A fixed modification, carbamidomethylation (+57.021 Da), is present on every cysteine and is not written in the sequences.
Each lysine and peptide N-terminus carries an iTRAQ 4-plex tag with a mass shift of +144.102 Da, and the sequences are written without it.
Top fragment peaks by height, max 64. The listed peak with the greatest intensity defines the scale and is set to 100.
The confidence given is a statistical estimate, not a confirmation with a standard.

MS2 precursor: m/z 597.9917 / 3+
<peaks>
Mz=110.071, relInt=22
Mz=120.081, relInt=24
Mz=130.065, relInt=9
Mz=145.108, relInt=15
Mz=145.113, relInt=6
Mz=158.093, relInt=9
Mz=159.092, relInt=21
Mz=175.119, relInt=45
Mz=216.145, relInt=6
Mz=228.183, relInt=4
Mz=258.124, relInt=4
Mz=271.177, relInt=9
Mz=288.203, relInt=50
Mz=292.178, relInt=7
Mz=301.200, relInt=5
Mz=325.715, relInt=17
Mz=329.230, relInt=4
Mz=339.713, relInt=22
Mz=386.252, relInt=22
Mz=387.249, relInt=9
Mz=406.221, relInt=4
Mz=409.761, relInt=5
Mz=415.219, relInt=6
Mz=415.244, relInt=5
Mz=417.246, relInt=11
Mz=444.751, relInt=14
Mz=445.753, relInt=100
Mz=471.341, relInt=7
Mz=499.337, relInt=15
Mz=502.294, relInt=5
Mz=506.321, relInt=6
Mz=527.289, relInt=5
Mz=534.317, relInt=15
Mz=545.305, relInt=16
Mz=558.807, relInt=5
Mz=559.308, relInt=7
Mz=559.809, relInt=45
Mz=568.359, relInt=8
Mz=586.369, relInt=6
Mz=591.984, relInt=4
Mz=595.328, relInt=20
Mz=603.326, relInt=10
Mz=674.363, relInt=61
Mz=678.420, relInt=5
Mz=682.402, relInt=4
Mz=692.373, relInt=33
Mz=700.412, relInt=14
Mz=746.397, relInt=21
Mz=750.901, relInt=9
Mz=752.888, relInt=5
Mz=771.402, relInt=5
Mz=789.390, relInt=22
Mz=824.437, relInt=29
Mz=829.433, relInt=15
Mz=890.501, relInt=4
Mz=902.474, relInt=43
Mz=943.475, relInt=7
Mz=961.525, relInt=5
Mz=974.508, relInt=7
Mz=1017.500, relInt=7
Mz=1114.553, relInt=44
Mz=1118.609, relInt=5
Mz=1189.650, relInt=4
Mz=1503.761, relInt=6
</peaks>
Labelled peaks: 175.12: y1, 288.20: y2, 417.25: y3, 603.33: y4, 674.36: y5, 789.39: y6, 902.47: y7, 1017.50: y8, 1114.55: y9, 750.90: y11++, 292.18: b1, 406.22: b2, 678.42: b3, 339.71: b3++, 890.50: b5, 445.75: b5++, 502.29: b6++, 1118.61: b7, 559.81: b7++, 1189.65: b8, 595.33: b8++, 752.89: b10++, 158.09: y1-NH3, 271.18: y2-NH3, 591.98: prec-H2O+++, 258.12: internal AW, 387.25: internal NK, 120.08: imm(F), 159.09: imm(W), 145.11: tag ion
Suggested sequence: FNKPDIDAWELR (confidence 99%)
PTMs: only the fixed ones
Error: -1.5 ppm
Bonds covered: 11 of 11
Protein match: Cytochrome c oxidase subunit 5A, mitochondrial (Cox5a, P12787)
Position in protein: 56-67
Species: Mus musculus
Precursor neutral mass: 1790.953 Da
Specificity: one end was not made by the enzyme

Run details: The sample is from Mus musculus. Recorded for this sample: material: sperm; itraq mix: Cmtm4 knockout and wild type. The digesting enzyme was trypsin. The spectra were recorded on Q Exactive.